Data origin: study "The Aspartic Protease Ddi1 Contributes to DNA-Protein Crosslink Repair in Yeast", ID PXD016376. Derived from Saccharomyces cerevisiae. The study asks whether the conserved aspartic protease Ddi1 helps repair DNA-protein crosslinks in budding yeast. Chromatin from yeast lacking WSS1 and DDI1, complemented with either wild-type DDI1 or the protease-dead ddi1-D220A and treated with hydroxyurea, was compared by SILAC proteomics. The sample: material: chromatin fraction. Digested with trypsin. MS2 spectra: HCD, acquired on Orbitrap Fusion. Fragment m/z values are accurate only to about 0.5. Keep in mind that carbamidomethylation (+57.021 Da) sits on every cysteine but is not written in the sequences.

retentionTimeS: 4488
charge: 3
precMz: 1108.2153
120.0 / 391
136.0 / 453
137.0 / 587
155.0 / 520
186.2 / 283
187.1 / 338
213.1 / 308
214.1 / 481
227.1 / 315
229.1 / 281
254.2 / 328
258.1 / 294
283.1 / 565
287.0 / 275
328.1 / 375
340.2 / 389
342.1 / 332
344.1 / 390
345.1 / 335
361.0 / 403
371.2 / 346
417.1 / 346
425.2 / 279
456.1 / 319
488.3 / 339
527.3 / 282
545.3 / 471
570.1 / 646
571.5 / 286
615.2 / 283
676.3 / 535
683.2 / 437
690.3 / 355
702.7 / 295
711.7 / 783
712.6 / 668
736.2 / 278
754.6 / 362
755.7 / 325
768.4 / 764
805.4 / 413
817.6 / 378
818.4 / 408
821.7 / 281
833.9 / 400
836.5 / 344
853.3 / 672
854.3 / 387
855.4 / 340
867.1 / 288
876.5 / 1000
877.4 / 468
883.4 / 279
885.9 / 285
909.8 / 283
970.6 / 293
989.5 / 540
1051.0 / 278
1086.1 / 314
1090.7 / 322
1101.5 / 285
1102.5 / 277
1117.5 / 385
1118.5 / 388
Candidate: FYENK[Label:13C(6)15N(2)]YPEIDDIVMVNVQQIAEMGAYVK[Label:13C(6)15N(2)], 0.99
Modified residues: a heavy SILAC label on K5 and a heavy SILAC label on K28 | Calculated monoisotopic mass: 3321.6272 Da | Precursor error: -1.0 ppm | Share of listed intensity explained: 42% | Bonds covered: 15 of 27 | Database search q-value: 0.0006 | Protein's organism: Saccharomyces cerevisiae | Measured neutral mass: 3321.624 Da | Residues whose order the peaks leave open: F1-K5, P7-D11, V13-M14, V15-Q18
Peak assignments:
imm F 120.0
imm Y 136.0
y1 155.0
y2 254.2
a2 283.1
y3 417.1
y4 488.3
y5-H2O 527.3
y5 545.3
y6 676.3
b5 690.3
b11++ 711.7
b12++ 768.4
y7 805.4
b6 853.3
b6 isotope 854.3
y8 876.5
y8 isotope 877.4
b14++ 883.4
y16-NH3++ or y16-H2O++ 885.9
y9 989.5
y10 1117.5